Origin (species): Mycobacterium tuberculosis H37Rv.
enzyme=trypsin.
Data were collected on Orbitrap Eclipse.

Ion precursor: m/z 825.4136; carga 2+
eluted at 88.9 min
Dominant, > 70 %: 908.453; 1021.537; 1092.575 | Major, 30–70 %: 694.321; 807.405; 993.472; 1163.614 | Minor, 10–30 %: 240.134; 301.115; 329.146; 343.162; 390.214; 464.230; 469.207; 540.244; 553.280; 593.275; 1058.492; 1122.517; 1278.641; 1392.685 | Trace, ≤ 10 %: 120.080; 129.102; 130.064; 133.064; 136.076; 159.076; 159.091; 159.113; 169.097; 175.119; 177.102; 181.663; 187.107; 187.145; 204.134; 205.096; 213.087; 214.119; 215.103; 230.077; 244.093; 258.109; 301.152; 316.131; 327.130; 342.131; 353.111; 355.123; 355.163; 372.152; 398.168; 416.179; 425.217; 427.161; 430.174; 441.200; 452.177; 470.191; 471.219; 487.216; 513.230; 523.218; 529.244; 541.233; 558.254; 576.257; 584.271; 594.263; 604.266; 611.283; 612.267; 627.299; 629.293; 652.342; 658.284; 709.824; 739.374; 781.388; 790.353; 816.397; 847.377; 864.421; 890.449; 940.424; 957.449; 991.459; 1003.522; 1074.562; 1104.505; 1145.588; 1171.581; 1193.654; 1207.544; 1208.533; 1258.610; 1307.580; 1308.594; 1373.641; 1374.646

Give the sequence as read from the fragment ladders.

Given a precursor m/z of 825.4136 and a charge of 2+, the neutral mass equals 1648.813 Da.

y series, read from the C-terminus, starting from water plus a proton (19.018):
y1 175.119: +156.101 = R
y? 464.230: +289.111 = an unassigned stretch
y? 593.275: +129.045 = E
y? 694.321: +101.046 = T
y? 807.405: +113.084 = L/I
y? 908.453: +101.048 = T
y? 1021.537: +113.084 = L/I
y? 1092.575: +71.038 = A
y? 1163.614: +71.039 = A
y? 1278.641: +115.027 = D
y? 1392.685: +114.044 = N
From the end of the y ladder to the whole peptide (MH+): 257.13 = possibly A + W, or E + K, or R + T (order not shown)

The b ions, taken from the N-terminus, build up from a proton (1.007):
b2 159.076: +158.069 = possibly A + S, or G + T (order not shown)
b? 487.216: +328.140 = an unassigned stretch
b? 558.254: +71.038 = A
b? 629.293: +71.039 = A

Given the precursor mass, the b ion at 159.076 and the y ion at 1392.685 break bonds that are 99.07 apart: V

Result: [gap 158.069]VNDAALTLTE[gap 289.111]R, incomplete where a mass is shown. L is written for L/I.

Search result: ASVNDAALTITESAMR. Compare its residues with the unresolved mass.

AS accounts for the 158.069 gap (calc. 158.069).
SAM accounts for the 289.111 gap (calc. 289.110).
Whole peptide: calculated 1648.809 Da, measured 1648.813.

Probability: 0.99
Matched peaks:
159.076: b2+
159.113: internal SV-CO
169.097: internal SV-H2O
175.119: y1+
187.107: internal SV
214.119: internal VN
230.077: internal ND
240.134: b3-H2O+
258.109: internal DAA
301.115: internal NDA
301.152: internal SVN
329.146: internal VND
355.163: b4-NH3+
372.152: internal NDAA
416.179: internal SVND
464.230: y4+
469.207: b5-H2O+
470.191: b5-NH3+
487.216: b5+
540.244: b6-H2O+
541.233: b6-NH3+
558.254: b6+
593.275: y5+
611.283: b7-H2O+
612.267: b7-NH3+
629.293: b7+
694.321: y6+
781.388: y15-NH3++
807.405: y7+
890.449: y8-H2O+
908.453: y8+
1003.522: y9-H2O+
1021.537: y9+
1074.562: y10-H2O+
1092.575: y10+
1163.614: y11+
1278.641: y12+
1392.685: y13+
Probably mixed in: VDQWEPDEVYWGK, 2+, precursor 825.88. Ions: y2+ 204.134, b2+ 215.103, b3+ 343.162, y3+ 390.214, b4+ 529.244, y4+ 553.280, b5+ 658.284, y8+ 993.472, y9+ 1122.517, y10+ 1308.594